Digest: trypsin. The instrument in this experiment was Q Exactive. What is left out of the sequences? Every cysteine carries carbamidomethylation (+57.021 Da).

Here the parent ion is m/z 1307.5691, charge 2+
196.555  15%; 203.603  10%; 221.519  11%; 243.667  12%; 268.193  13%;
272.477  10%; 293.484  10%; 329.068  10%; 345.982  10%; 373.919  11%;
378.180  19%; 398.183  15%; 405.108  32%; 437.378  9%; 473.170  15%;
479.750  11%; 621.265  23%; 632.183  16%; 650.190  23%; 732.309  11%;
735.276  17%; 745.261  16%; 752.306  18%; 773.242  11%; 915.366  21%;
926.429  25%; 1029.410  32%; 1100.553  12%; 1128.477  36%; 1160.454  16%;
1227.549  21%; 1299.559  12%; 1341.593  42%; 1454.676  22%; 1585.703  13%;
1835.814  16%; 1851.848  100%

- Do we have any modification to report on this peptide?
  No, none to report.

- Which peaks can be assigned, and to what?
  y3 +CAK (378.180), y5 +NE (621.265), y6 +M (752.306), y7 +Y (915.366), y8 +N (1029.410), y9 +V (1128.477), y10 +V (1227.549), y11 +N (1341.593), y12 +I (1454.676), y15 +PYH (1851.848), y15++ (926.429), b3 +CDE (405.108), b6 +MGG (650.190), b10 (1160.454), b14 (1585.703), y6-NH3 (735.276), b6-H2O (632.183), b7-H2O (745.261), internal PYH (398.183)

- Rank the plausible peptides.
  * CDEMGGIPYHINVVNYMNECAK (confident, 99%)

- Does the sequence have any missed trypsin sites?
  None.

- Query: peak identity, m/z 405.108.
  m/z 405.108 corresponds to b3, i.e. the first 3 residues (CDE), charge 1+.

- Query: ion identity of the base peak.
  For m/z 1851.848, the assignment is y15: the last 15 residues (PYHINVVNYMNECAK), charge 1+.